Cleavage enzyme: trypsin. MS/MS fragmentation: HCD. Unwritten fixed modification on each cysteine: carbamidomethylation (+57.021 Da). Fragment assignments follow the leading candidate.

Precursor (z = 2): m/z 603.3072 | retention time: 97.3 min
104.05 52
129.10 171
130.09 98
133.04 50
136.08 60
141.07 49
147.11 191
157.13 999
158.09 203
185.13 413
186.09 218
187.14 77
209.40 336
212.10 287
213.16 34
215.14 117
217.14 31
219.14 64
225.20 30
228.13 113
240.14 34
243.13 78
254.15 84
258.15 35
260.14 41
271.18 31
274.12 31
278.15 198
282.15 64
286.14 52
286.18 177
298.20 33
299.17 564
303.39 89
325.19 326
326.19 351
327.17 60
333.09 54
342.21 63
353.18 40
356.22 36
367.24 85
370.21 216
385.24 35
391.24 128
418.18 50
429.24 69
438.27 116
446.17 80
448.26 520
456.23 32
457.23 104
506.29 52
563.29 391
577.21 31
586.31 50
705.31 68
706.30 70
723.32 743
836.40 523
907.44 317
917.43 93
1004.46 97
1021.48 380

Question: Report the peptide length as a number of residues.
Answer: 11 residues long.

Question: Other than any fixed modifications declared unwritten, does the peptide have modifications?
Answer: Yes, the following: deamidation on N7.

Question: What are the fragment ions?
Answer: 104.05 (immonium M); 129.10 (y1-H2O); 130.09 (y1-NH3); 133.04 (immonium C(cam)); 147.11 (y1); 157.13 (a2); 158.09 (int NA-CO); 185.13 (b2); 186.09 (int NA); 228.13 (int LN); 260.14 (y2-H2O); 271.18 (a3); 274.12 (int LC); 278.15 (y2); 282.15 (y5^2); 286.14 (int N[Deamidated]GL); 299.17 (b3); 333.09 (int CN[Deamidated]G); 342.21 (a4); 353.18 (b4-NH3); 370.21 (b4); 391.24 (y3); 446.17 (int LCN[Deamidated]G); 448.26 (y4); 563.29 (y5); 706.30 (y6-NH3); 723.32 (y6); 836.40 (y7); 907.44 (y8); 1004.46 (y9-NH3); 1021.48 (y9)

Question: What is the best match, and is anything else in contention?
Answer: ALNALCN[Deamidated]GLMK (0.99)

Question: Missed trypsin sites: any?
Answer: No.

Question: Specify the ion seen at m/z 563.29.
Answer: m/z: 563.29 | Ion: y5 | Description: the last 5 residues (NGLMK), charge 1+

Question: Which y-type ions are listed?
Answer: y1, y2, y3, y4, y5, y6, y7, y8 and y9.

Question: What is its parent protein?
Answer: Probable enoyl-CoA hydratase, mitochondrial (Echs1, Q7JR58), residues 62 to 72.